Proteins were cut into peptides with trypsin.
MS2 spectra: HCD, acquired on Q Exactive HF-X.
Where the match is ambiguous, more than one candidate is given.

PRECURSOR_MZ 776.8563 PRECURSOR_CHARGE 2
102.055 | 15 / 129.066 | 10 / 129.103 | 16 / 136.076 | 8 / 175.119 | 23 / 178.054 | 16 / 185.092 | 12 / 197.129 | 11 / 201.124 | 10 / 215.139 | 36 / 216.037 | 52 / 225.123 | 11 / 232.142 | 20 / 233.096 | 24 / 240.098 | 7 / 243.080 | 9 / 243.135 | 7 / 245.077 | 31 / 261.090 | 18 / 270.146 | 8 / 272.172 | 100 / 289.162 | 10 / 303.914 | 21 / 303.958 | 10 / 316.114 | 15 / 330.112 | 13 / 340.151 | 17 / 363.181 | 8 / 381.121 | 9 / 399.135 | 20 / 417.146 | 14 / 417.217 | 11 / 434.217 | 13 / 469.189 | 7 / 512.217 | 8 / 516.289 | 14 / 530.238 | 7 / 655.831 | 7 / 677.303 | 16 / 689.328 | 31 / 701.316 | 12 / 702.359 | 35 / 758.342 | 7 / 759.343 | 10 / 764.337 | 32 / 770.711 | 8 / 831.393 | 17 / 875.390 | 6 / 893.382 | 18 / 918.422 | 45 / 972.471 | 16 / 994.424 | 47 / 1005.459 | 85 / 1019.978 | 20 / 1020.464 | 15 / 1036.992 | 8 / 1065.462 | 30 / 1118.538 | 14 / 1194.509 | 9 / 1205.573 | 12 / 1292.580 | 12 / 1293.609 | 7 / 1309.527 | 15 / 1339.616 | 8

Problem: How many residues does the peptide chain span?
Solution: Peptide length = 14 residues.

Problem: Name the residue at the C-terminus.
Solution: Arginine (R).

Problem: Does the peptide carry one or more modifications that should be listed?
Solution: No modification to report.

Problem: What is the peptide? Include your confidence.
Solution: EMSSLSSEGEVQNR (90%)

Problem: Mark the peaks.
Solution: 102.06 -> a1, 175.12 -> y1, 233.10 -> a2, 243.08 -> b2-H2O, 261.09 -> b2, 289.16 -> y2, 316.11 -> internal EGE, 330.11 -> b3-H2O, 417.15 -> b4-H2O, 417.22 -> y3, 516.29 -> y4, 702.36 -> y6, 831.39 -> y7, 918.42 -> y8, 1005.46 -> y9, 1118.54 -> y10, 1205.57 -> y11
Looks chimeric with: ELDEATESNEAMGR (2+, m/z 776.34): 232.14 -> y2, 243.14 -> b2, 363.18 -> y3, 434.22 -> y4, 677.30 -> y6, 764.34 -> y7, 893.38 -> y8, 994.42 -> y9, 1065.46 -> y10, 1194.51 -> y11, 1309.53 -> y12